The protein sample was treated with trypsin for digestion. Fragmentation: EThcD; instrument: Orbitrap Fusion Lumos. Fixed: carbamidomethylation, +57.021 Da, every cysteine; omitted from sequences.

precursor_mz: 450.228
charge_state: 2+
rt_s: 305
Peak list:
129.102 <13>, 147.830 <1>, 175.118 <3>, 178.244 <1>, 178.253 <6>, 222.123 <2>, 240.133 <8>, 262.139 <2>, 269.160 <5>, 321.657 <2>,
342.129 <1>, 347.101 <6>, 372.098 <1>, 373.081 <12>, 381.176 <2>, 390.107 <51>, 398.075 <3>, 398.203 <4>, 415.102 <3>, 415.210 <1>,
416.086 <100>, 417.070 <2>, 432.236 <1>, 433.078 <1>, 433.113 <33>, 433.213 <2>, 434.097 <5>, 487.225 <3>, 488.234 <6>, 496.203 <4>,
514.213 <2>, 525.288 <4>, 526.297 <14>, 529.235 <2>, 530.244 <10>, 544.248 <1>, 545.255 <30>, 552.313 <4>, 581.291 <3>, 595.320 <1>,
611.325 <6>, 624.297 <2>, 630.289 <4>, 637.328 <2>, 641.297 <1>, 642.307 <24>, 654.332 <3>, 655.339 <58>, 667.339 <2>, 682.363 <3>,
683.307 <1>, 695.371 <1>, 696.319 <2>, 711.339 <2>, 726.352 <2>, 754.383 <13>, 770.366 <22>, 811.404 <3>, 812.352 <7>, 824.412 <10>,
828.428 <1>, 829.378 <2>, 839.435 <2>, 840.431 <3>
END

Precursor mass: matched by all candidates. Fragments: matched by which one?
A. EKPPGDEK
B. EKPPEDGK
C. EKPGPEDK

Pick C, EKPGPEDK. Totals of matched b, y, c and z ions: 8 for A, 8 for B and 10 for C.

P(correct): 99%
Peaks accounted for: 129.10 is y1-H2O; 240.13 is b2-H2O; 262.14 is y2; 321.66 is y6++; 342.13 is int. PED; 381.18 is int. PGPE; 488.23 is y4; 496.20 is int. PGPED; 525.29 is c5-H; 526.30 is c5; 529.24 is z5; 530.24 is z5+H; 545.26 is y5; 624.30 is y6-H2O; 642.31 is y6; 654.33 is c6-H; 655.34 is c6; 754.38 is z7; 770.37 is c7